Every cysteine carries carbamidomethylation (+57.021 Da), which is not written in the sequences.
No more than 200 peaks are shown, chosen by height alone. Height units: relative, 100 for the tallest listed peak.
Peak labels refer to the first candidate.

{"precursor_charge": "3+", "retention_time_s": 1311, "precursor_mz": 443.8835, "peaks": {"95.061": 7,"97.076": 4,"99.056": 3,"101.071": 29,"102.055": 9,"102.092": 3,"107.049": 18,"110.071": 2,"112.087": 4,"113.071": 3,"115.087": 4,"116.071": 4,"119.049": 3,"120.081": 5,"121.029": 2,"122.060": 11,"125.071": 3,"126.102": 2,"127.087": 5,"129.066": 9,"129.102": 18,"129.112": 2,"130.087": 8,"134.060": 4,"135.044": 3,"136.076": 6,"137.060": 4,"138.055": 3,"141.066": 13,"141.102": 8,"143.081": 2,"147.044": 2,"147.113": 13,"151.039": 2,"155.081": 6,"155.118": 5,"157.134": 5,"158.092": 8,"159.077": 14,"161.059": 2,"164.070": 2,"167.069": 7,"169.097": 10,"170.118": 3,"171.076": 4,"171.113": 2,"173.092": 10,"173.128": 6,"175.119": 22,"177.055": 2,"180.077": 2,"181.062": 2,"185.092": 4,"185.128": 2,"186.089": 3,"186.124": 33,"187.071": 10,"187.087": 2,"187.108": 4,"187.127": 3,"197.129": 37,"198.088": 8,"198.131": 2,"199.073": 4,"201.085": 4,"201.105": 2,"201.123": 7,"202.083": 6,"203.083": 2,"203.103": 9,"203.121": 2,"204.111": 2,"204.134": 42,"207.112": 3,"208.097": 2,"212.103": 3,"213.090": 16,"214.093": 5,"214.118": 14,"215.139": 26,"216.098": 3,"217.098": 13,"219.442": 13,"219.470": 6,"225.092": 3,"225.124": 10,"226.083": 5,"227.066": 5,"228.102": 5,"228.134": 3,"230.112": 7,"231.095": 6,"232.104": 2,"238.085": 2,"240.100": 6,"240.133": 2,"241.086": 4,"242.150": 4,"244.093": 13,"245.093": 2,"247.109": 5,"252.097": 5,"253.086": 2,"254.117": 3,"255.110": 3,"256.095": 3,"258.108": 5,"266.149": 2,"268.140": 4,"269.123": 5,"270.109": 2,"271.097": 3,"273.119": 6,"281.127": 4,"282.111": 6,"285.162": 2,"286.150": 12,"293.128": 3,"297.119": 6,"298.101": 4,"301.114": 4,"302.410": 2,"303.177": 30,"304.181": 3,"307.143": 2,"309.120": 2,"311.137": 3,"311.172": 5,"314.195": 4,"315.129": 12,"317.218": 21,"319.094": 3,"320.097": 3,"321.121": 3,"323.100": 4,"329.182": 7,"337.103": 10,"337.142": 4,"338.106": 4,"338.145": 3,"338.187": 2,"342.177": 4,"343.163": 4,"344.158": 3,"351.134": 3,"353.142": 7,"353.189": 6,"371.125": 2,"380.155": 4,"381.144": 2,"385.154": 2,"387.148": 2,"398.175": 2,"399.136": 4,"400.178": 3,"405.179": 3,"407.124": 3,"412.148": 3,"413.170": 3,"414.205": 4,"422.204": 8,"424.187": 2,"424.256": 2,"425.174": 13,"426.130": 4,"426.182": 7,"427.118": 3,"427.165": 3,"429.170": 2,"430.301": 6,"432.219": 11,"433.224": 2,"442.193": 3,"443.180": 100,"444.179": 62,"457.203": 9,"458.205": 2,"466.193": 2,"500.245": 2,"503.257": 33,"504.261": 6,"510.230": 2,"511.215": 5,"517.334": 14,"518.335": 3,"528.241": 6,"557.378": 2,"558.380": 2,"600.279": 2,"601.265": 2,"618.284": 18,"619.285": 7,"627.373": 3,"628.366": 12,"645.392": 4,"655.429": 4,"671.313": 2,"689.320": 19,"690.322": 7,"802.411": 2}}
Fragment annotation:
175.119 → y1 +R
303.177 → y2 +Q
432.219 → y3 +E
503.257 → y4 +A
618.284 → y5 +D
689.320 → y6 +A
802.411 → y7 +I
214.118 → b2 +NV
342.177 → b3 +Q
457.203 → b4 +D
528.241 → b5 +A
158.092 → y1-NH3
286.150 → y2-NH3
414.205 → y3-H2O
671.313 → y6-H2O
510.230 → b5-H2O
511.215 → b5-NH3
186.124 → a2
500.245 → a5
258.108 → ADA internal
315.129 → QDA internal
343.163 → VQD internal
387.148 → ADAE internal
101.071 → immonium Q
102.055 → immonium E
112.087 → immonium R-NH3
129.112 → immonium R
304.181 → y2 M+1
433.224 → y3 M+1
458.205 → b4 M+1
504.261 → y4 M+1
619.285 → y5 M+1
690.322 → y6 M+1
What it could be:
#1 NVQDAIADAEQR	0.99
Elemental formula: C53H88N18O22 | Monoisotopic mass: 1328.6321 Da | Mass error: -2.5 ppm | Share of listed intensity explained: 24% | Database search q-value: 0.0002 | From protein: Keratin, type II cytoskeletal 2 epidermal (KRT2, P35908) | Residues: 419-430 | Organism: Homo sapiens | Neutral mass: 1328.629 Da | Stretches of unproven order: N1-V2

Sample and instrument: Species of origin: Saccharomyces cerevisiae. The sample: strain: BY4741; material: anti-HA immunoprecipitate of cell lysate; genotype: wild type; treatment: anti-HA immunoprecipitation; medium: YPD; extract: in-gel tryptic digest. Digest: trypsin. Spectra from Q Exactive HF, fragmentation method HCD.